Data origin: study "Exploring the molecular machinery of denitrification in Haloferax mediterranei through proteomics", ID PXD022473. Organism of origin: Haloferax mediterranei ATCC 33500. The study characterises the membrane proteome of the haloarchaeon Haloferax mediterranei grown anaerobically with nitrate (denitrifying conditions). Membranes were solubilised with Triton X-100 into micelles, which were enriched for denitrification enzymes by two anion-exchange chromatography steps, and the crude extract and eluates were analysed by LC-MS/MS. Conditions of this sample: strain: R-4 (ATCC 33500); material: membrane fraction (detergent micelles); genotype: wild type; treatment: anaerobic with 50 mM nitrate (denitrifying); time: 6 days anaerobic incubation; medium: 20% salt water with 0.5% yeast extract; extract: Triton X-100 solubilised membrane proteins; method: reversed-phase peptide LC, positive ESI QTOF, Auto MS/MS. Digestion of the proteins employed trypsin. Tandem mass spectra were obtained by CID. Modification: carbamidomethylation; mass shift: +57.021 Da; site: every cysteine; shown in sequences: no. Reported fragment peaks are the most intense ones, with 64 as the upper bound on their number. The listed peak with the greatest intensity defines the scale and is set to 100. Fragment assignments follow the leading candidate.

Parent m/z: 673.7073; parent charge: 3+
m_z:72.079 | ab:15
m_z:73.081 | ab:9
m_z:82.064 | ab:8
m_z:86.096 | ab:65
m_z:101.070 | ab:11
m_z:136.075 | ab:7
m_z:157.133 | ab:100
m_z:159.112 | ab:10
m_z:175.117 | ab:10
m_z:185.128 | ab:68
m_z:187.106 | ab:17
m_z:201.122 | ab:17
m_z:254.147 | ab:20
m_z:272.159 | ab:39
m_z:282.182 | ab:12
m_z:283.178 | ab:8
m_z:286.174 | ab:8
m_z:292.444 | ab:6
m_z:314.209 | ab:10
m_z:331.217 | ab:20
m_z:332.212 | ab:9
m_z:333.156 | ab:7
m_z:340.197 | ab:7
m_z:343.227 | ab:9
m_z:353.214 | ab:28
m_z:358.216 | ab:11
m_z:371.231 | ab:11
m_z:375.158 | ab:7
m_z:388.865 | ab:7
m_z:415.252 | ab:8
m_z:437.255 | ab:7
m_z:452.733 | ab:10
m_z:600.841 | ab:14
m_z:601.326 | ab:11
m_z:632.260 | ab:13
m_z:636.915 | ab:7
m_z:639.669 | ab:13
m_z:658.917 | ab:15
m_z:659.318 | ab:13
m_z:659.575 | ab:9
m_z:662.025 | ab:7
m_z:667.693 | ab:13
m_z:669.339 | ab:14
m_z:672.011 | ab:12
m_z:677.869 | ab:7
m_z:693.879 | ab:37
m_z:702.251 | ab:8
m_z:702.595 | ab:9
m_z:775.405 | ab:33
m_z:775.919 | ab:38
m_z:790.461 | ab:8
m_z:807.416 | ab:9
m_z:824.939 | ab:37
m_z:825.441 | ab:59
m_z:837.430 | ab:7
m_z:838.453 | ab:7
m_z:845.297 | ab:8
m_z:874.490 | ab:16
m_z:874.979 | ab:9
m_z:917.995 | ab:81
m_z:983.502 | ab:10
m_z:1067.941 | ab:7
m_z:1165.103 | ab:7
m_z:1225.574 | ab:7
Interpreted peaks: a2 (157.133) | y15(2+) (917.995) | b2 (185.128) | imm(L/I) (86.096) | y13(2+) iso1 (825.441) | b3 (272.159) | y13(2+) (824.939) | y11(2+) (693.879) | y12(2+) (775.405) | b4-H2O (353.214) | y2 (331.217) | b3-H2O (254.147) | int. SV (187.106) | int. LS (201.122) | y14(2+) (874.490) | imm(V) (72.079) | y10(2+) (600.841) | p-H2O(3+) (667.693) | b4 (371.231) | y1 (175.117) | int. SV-CO (159.112) | int. SVV (286.174) | imm(Y) (136.075)
First choice: ALSVVYWLLANETLDRR
Posterior probability: 99%
Also possible: nothing close
Precursor error: +2.6 ppm | Share of listed intensity explained: 64% | Bonds covered: 8 of 16 | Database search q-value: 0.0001 | From protein: Small ribosomal subunit protein uS2 (rps2P, I3R899) | Species: Haloferax mediterranei | Neutral mass: 2018.100 Da | Stretches of unproven order: A1-L2, L8-D15